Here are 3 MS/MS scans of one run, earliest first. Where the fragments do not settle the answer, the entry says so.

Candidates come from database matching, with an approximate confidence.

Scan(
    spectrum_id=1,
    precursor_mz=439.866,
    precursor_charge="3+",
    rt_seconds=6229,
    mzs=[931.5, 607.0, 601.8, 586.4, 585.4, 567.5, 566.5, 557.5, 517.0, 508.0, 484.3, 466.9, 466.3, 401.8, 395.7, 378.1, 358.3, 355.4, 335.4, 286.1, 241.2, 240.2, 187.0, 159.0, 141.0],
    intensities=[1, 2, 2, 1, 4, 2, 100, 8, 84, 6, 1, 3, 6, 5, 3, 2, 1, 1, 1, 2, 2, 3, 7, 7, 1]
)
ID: unknown

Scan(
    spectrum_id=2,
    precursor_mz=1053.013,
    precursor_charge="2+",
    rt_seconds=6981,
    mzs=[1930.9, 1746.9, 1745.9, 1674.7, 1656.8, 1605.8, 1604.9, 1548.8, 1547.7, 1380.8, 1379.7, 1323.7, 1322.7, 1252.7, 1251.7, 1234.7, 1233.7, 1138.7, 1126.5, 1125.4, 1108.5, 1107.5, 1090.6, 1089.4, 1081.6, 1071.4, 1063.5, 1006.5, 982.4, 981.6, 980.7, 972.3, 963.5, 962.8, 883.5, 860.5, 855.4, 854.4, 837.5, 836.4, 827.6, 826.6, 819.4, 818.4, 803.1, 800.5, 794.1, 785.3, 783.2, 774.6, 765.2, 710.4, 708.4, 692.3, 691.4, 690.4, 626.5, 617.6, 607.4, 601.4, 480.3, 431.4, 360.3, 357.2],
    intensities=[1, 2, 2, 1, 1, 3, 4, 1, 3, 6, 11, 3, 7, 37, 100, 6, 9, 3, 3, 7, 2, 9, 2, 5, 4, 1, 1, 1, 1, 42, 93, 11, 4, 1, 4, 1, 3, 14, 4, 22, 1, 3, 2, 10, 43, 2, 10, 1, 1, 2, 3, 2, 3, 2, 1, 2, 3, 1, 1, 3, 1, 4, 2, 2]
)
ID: no peptide assigned

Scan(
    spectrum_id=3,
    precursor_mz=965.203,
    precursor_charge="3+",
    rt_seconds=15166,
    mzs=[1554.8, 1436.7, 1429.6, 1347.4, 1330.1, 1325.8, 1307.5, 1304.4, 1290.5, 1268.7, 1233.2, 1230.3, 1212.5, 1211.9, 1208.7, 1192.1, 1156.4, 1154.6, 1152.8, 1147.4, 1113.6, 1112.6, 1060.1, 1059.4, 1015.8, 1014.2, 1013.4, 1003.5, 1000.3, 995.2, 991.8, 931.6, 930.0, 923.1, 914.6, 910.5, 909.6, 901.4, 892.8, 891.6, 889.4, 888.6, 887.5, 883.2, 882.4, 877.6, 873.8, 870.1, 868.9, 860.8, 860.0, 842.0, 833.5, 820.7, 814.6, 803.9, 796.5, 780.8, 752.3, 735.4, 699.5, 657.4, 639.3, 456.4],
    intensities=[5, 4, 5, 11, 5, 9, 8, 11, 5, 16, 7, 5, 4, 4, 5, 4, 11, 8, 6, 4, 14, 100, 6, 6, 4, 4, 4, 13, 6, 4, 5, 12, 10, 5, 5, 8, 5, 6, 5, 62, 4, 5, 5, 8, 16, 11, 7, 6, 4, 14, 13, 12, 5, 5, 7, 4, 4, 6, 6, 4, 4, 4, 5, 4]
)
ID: SKVPGVVSGAMSGAVLQNVPTSAVWVAGPK 0.90
Elemental formula: C129H213N35O38S | Protein match: Acrosomal protein KIAA1210 (KIAA1210, Q9ULL0)
Fragment annotation:
mz,ion
1112.6,y11+
891.6,b19++
882.4,b10+
1113.6,y11+ 13C
860.0,y17-H2O++
842.0,b18++
1325.8,y13+ or b28++
1154.6,y24-H2O++
914.6,y9+
657.4,y6+
1013.4,b11+

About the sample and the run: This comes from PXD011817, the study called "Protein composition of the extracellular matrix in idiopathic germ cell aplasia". The sample originates from Homo sapiens. Protease used: trypsin. MS instrument: LTQ Orbitrap. MS2 resolution: low (0.5 m/z tolerance).